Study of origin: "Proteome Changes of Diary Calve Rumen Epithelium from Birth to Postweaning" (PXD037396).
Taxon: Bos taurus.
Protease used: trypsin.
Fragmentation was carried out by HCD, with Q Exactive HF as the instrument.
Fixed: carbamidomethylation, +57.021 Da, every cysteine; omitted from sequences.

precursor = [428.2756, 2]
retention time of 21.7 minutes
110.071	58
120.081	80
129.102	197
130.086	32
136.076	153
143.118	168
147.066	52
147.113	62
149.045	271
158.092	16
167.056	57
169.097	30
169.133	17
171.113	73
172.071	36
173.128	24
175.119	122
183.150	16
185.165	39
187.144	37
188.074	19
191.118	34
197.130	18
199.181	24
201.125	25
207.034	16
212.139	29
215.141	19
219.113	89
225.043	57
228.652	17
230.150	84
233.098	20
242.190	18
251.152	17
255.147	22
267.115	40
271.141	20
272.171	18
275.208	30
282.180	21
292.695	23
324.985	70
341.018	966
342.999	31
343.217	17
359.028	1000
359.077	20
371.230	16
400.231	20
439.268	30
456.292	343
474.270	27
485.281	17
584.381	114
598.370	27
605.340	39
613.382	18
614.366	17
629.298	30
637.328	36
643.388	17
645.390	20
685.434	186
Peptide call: KAKQKPR (moderate)
Annotated peaks:
456.292: b4+
175.119: y1+
584.381: b5+
439.268: b4-NH3+
292.695: b5++
255.147: y2-NH3+
272.171: y2+
228.652: b4++
158.092: y1-NH3+